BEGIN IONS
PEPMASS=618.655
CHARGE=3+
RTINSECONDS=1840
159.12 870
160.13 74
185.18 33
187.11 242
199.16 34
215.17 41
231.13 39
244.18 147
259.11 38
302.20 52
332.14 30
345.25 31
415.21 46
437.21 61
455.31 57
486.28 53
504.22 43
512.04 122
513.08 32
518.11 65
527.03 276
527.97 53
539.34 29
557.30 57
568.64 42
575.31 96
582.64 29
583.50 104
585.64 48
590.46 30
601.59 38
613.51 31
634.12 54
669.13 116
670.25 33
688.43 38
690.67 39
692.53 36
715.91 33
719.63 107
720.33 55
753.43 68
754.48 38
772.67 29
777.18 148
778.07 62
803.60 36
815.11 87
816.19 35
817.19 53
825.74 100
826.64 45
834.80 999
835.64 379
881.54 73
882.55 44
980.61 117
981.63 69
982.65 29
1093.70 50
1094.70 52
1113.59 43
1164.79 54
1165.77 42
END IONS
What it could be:
1. SVDDTTAAIVKYSGTTPK (confidence 0.99)
Modifications: none | Elemental formula: C80H132N20O30 | Calculated mass: 1852.9418 Da | Species: Ruminiclostridium cellulolyticum | Stretches of unproven order: S1-V2, T6-A7, S13-T15, P17-K18
Assignments: y2 = 244.18; y3 = 345.25; y6 = 590.46; y7 = 753.43; y8 = 881.54; y9 = 980.61; y10 = 1093.70; y11 = 1164.79; y13++ = 669.13; y14++ = 719.63; y15++ = 777.18; y16++ = 834.80; b2 = 187.11; b3 = 302.20; y5-NH3 = 486.28; a2 = 159.12; y7 M+1 = 754.48; y8 M+1 = 882.55; y9 M+1 = 981.63; y11 M+1 = 1165.77

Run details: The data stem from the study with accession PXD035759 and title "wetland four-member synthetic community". Conditions of this sample: organism: Ruminiclostridium cellulolyticum + Desulfovibrio vulgaris + Methanospirillum hungatei + Methanosaeta concilii; strain: H10 + Hildenborough + JF-1 + GP6; material: cells (quad-culture cell pellet); medium: modified VM medium with 10 g/L cellulose. Digestion protease: trypsin. How were the spectra acquired? On LTQ Orbitrap Elite, using HCD. Fragment masses are of low resolution, good to about 0.5 m/z.